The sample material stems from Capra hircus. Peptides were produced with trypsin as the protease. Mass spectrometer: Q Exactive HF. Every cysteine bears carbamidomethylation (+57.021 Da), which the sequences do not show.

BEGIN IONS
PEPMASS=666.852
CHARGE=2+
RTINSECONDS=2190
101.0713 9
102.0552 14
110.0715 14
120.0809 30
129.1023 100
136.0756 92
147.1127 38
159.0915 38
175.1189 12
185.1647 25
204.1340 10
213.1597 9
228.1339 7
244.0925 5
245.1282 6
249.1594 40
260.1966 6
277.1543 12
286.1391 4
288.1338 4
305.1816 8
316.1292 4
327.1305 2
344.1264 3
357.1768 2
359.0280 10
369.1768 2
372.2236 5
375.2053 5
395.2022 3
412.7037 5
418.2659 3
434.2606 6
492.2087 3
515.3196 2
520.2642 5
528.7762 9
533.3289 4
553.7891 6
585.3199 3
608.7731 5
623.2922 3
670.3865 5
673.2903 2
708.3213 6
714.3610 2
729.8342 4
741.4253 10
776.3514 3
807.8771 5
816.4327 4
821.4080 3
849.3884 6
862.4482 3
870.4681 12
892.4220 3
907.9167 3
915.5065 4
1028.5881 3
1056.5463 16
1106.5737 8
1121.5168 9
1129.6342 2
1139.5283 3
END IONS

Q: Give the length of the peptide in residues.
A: It has 11 residues.

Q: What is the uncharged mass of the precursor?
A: Neutral mass: 1331.689 Da; formula: (m/z − 1.00728) × 2.

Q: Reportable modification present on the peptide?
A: No, nothing to report.

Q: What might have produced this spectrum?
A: YLWEAHVSSLK
Confidence in the match: high, 99%

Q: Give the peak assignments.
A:
- y1-H2O, 129.1023
- imm. Y, 136.0756
- a2, 249.1594
- y1, 147.1127
- imm. W, 159.0915
- y9, 1056.5463
- imm. E, 102.0552
- imm. H, 110.0715
- b2, 277.1543
- y8, 870.4681
- y7, 741.4253
- y9++, 528.7762
- y4, 434.2606
- y2, 260.1966
- y9-NH3++, 520.2642
- y6, 670.3865
- int WE, 316.1292
- int WE-CO, 288.1338
- y5, 533.3289
- y10++, 585.3199
- int AHVS, 395.2022
- y5-H2O, 515.3196

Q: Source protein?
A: Chromosome 6 open reading frame 58 (C6orf58, A0A452EIP5), residues 207 to 217 (not unique: other genes encoding it, 2).

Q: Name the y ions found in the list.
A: y1, y2, y4, y5, y6, y7, y8, y9 and y10.

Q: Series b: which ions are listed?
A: b2.

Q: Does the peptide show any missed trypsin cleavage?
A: No, none.